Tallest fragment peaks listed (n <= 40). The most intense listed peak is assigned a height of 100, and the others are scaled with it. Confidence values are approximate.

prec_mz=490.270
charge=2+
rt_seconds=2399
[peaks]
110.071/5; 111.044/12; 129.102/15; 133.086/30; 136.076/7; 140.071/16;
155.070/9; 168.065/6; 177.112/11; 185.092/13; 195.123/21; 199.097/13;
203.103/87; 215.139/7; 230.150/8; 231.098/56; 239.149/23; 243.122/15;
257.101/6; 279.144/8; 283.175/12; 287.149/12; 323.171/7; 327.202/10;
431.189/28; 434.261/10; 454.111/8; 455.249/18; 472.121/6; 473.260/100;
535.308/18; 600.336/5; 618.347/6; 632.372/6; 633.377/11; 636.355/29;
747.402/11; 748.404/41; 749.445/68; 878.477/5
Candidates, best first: {"TELTTKSSL": 0.99}
Modified residues: none | Monoisotopic mass: 978.5233 Da | Backbone bonds with an ion: 5 of 8 | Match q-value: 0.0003 | Order taken from the database: K6-L9
Peak labels: 434.261 (y4), 535.308 (y5), 636.355 (y6), 749.445 (y7), 878.477 (y8), 231.098 (b2), 618.347 (y6-18), 203.103 (a2)

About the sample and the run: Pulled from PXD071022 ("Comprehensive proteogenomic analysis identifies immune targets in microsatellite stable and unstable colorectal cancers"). Sampled organism(s): Homo sapiens. Sample details: material: primary tumor tissue (colon); clinical group: colorectal adenocarcinoma; extract: HLA class I peptides (W6/32 immunoprecipitation). The spectra come from peptides that were not subjected to protease digestion. Instrument: Orbitrap Ascend.